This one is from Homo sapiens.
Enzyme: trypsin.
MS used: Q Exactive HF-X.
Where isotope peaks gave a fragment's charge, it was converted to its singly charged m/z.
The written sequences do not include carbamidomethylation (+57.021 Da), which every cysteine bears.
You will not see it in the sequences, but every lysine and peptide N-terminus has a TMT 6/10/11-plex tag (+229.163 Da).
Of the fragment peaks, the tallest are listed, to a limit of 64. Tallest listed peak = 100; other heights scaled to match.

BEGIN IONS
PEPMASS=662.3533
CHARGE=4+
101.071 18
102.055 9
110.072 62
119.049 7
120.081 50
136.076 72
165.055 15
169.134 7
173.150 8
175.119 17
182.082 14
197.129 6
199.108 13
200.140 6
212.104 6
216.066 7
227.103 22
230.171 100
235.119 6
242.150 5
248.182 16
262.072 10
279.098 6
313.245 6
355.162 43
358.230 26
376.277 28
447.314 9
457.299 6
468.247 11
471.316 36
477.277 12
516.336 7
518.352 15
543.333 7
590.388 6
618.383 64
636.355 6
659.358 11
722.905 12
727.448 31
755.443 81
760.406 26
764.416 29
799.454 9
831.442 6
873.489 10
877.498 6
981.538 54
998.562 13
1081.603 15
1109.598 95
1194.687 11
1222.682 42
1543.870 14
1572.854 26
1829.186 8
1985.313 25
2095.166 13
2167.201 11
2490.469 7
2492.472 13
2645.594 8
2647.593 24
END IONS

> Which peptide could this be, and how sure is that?
QLFHPEQLITGKEDAANNY
How sure: secure

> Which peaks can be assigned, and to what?
| m/z | ion |
|---|---|
| 101.071 | imm Q |
| 102.055 | imm E |
| 110.072 | imm H |
| 120.081 | imm F |
| 136.076 | imm Y |
| 182.082 | y1 |
| 199.108 | int(PE-CO) |
| 227.103 | int(PE) |
| 230.171 | tag ion |
| 235.119 | int(HP) |
| 242.150 | int(QL) |
| 279.098 | y2-NH3 |
| 355.162 | int(PEQ) |
| 358.230 | b1 |
| 468.247 | int(PEQL) |
| 471.316 | b2 |
| 516.336 | int(TGK) |
| 590.388 | a3 |
| 618.383 | b3 |
| 659.358 | int(GKED) |
| 727.448 | a4 |
| 755.443 | b4 |
| 760.406 | y12-H2O 2+ |
| 981.538 | b6 |
| 1081.603 | a7 |
| 1109.598 | b7 |
| 1194.687 | a8 |
| 1222.682 | b8 |
| 2095.166 | b14 |

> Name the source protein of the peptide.
Tubulin alpha-1A chain (TUBA1A, Q71U36), residues 85 to 103; the same sequence is also encoded elsewhere (other genes: 6).

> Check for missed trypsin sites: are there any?
1, located after K12.

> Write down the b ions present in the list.
b1, b2, b3, b4, b6, b7, b8 and b14.

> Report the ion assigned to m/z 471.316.
The signal at m/z 471.316 is annotated b2: the first 2 residues (QL), charge 1+.